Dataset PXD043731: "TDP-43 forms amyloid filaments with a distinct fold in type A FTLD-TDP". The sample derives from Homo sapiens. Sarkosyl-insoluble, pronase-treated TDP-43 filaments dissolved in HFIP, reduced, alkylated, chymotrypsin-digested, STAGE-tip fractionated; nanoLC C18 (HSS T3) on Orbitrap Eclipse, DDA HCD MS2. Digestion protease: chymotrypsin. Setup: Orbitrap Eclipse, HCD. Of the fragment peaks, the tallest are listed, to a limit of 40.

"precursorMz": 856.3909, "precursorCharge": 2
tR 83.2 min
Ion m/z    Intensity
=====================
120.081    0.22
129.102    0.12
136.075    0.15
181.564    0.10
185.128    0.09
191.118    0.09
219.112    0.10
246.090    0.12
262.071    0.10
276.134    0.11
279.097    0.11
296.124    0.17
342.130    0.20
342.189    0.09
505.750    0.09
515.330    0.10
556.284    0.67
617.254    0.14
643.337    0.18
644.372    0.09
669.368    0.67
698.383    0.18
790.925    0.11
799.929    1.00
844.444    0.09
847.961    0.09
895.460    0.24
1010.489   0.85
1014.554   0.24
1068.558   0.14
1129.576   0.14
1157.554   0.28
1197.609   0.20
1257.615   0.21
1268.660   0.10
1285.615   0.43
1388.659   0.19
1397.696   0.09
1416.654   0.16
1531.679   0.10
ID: GQRVDLPEDFQMNY
Probability: 0.99
Not ruled out: nothing close
Modifications: none; Calculated monoisotopic mass: 1710.7672 Da; Precursor error: +0.0 ppm; Bonds covered: 8 of 13; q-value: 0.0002; Source protein: Striatin-interacting protein 1 (STRIP1, Q5VSL9); Protein positions: 804-817; Protein's organism: Homo sapiens; Order not fixed by the main ion series: G1-R3, V4-D5, P7-E8, N13-Y14
Peak identities:
y2: 296.124
b3: 342.189
b5: 556.284
b6: 669.368
b8: 895.460
b9: 1010.489
b9++: 505.750
b10: 1157.554
b11: 1285.615
b12: 1416.654
y2-NH3: 279.097
a11: 1257.615
a12: 1388.659
internal-MN: 246.090
internal-FQ: 276.134
internal-PED: 342.130
internal-PEDFQ: 617.254
Imm-F: 120.081
Imm-Y: 136.075